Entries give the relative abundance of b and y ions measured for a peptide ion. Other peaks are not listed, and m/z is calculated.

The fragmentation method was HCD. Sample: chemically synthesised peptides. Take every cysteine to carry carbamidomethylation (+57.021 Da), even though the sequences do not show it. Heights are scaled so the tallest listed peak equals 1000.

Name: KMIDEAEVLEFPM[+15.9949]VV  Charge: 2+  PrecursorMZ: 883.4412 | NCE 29
* 118.086; 100 = y(1)
* 217.155; 80 = y(2)
* 364.190; 70 = y(3)
* 461.243; 1000 = y(4)
* 579.789; 70 = b(10)++
* 608.311; 260 = y(5)
* 617.296; 60 = b(5)
* 653.323; 90 = b(11)++
* 688.333; 80 = b(6)
* 701.850; 70 = b(12)++
* 817.376; 110 = b(7)
* 916.444; 290 = b(8)
* 1029.529; 290 = b(9)
* 1158.571; 320 = b(10)
* 1305.640; 450 = b(11)

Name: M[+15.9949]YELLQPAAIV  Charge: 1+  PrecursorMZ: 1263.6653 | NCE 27
* 311.106; 500 = b(2)
* 440.149; 750 = b(3)
* 470.297; 860 = y(5)
* 553.233; 1000 = b(4)
* 598.356; 320 = y(6)
* 666.317; 990 = b(5)
* 794.375; 920 = b(6)
* 962.465; 90 = b(8)
* 1033.502; 350 = b(9)
* 1146.586; 220 = b(10)

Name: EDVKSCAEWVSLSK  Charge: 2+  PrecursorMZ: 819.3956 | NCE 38
* 147.113; 550 = y(1)
* 234.145; 1000 = y(2)
* 245.077; 880 = b(2)
* 344.145; 130 = b(3)
* 347.229; 230 = y(3)
* 434.261; 690 = y(4)
* 472.240; 40 = b(4)
* 533.329; 310 = y(5)
* 559.272; 70 = b(5)
* 719.409; 220 = y(6)
* 848.451; 50 = y(7)
* 919.383; 40 = b(8)
* 1079.519; 70 = y(9)
* 1166.551; 190 = y(10)

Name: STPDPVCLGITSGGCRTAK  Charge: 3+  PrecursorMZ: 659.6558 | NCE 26
* 147.113; 14 = y(1)
* 189.087; 123 = b(2)
* 554.282; 27 = y(11)++
* 597.288; 1000 = b(6)
* 610.824; 27 = y(12)++
* 690.840; 82 = y(13)++
* 740.374; 27 = y(14)++
* 788.900; 781 = y(15)++
* 836.404; 14 = y(8)
* 846.414; 110 = y(16)++
* 894.940; 753 = y(17)++
* 937.452; 27 = y(9)

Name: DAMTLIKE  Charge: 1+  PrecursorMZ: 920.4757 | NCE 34
* 148.060; 68 = y(1)
* 187.071; 164 = b(2)
* 276.155; 699 = y(2)
* 389.239; 260 = y(3)
* 419.159; 1000 = b(4)
* 502.324; 123 = y(4)
* 532.244; 466 = b(5)
* 603.371; 96 = y(5)
* 645.328; 82 = b(6)
* 773.423; 55 = b(7)

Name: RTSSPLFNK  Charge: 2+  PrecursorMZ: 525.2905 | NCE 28
* 147.113; 310 = y(1)
* 261.156; 580 = y(2)
* 265.140; 100 = b(5)++
* 321.682; 30 = b(6)++
* 345.188; 20 = b(3)
* 395.216; 40 = b(7)++
* 408.224; 240 = y(3)
* 432.220; 210 = b(4)
* 452.238; 20 = b(8)++
* 521.308; 20 = y(4)
* 529.273; 20 = b(5)
* 618.361; 60 = y(5)
* 642.357; 1000 = b(6)
* 789.425; 840 = b(7)
* 893.473; 30 = y(8)
* 903.468; 350 = b(8)